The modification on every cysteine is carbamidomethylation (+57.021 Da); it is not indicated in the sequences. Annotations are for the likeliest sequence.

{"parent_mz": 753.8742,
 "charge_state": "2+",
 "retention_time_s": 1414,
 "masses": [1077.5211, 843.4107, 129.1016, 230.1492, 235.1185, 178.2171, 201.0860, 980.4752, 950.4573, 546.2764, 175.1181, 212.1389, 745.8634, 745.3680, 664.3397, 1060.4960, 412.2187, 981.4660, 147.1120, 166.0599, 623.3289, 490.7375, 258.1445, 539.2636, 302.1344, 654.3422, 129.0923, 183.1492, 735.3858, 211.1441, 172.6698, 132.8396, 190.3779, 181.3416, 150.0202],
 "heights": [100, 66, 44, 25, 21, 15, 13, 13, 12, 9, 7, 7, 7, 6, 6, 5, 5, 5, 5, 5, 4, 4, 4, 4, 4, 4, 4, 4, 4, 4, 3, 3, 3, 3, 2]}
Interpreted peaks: y1 at 175.1181; b2 at 201.0860; int. TK-H2O at 212.1389; int. TK at 230.1492; int. PH at 235.1185; b3 at 302.1344; b4-H2O at 412.2187; y8++ at 490.7375; y9++ at 539.2636; y4 at 546.2764; b6 at 664.3397; precursor-NH3++ at 745.3680; precursor-NH3++ isotope at 745.8634; y7 at 843.4107; y8 at 980.4752; y9-NH3 at 1060.4960; y9 at 1077.5211
Best match: AETKPHPAEGQWR
ID confidence: 0.99
Alternatives: none
Elemental formula: C66H99N21O20
Bond coverage: 7 of 12
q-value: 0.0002

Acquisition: In terms of species, the sample is from Homo sapiens. Recorded for this sample: material: retinal pigment epithelium, organelle-enriched fraction; clinical group: early AMD (Minnesota Grading System stage 2). Proteolytic enzyme: trypsin. What were the spectra measured on? Orbitrap Fusion Lumos.